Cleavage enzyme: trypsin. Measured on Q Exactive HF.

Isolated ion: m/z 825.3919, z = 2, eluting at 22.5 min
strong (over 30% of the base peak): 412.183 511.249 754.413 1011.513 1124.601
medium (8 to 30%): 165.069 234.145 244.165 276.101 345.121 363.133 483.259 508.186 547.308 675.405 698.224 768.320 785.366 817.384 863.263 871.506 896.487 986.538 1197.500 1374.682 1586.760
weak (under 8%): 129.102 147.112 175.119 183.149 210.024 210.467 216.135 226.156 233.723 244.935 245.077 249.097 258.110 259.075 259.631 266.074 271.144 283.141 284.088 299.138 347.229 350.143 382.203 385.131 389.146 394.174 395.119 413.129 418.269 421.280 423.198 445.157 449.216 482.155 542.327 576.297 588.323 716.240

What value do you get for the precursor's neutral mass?
1648.769 Da, calculated as (m/z − 1.00728) × 2.

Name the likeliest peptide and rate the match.
M[Oxidation]QSYLDAAPGQEVPK
Confidence: 99%

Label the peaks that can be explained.
y1-H2O at 129.102, y1 at 147.112, y2-H2O at 226.156, y2 at 244.165, internal QE at 258.110, b2-NH3 at 259.075, b2 at 276.101, internal PGQ at 283.141, b3-H2O at 345.121, b3 at 363.133, internal PGQE at 412.183, b4-H2O at 508.186, internal PGQEV at 511.249, y7 at 754.413, y9 at 896.487, y10 at 1011.513, y11 at 1124.601, y13 at 1374.682